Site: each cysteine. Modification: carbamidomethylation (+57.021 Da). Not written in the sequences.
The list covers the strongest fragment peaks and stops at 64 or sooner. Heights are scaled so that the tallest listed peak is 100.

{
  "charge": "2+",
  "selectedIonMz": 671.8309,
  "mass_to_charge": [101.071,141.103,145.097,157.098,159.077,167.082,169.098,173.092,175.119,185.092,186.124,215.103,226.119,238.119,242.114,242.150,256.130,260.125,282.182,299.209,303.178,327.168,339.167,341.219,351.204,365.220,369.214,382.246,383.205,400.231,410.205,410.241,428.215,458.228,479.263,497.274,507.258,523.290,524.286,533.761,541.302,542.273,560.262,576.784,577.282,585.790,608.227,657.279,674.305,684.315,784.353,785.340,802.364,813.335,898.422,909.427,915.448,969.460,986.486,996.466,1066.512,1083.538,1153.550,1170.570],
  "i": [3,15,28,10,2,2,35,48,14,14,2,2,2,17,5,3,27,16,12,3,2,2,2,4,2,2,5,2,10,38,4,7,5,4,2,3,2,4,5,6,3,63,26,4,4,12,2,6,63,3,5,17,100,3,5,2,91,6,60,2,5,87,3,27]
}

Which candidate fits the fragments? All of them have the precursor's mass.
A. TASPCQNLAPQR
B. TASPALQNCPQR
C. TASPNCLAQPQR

Candidate B, TASPALQNCPQR. In terms of matched b and y ions, the counts are 10 for A, 17 for B and 10 for C.

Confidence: 99%
Annotation: y1 (175.119), y2 (303.178), y3 (400.231), y4 (560.262), y5 (674.305), y6 (802.364), y7 (915.448), y7(2+) (458.228), y8 (986.486), y9 (1083.538), y9(2+) (542.273), y10 (1170.570), y10(2+) (585.790), b2 (173.092), b3 (260.125), b5 (428.215), b6 (541.302), y3-NH3 (383.205), y5-NH3 (657.279), y6-NH3 (785.340), y7-NH3 (898.422), y8-NH3 (969.460), y9-NH3 (1066.512), y9-NH3(2+) (533.761), y10-NH3 (1153.550), y10-H2O(2+) (576.784), b3-H2O (242.114), b4-H2O (339.167), b5-H2O (410.205), b6-H2O (523.290), a2 (145.097), int. PA-CO (141.103), int. SP-CO (157.098), int. AS (159.077), int. SP-H2O (167.082), int. PA (169.098), int. SP (185.092), int. PQ (226.119), int. ASP-H2O (238.119), int. LQ (242.150), int. ASP (256.130), int. PAL (282.182), int. ASPA (327.168), int. SPAL (369.214), int. PALQ (410.241), int. PALQN (524.286), int. PALQNC (684.315), immonium Q (101.071), y10-H2O(2+)+i (577.282)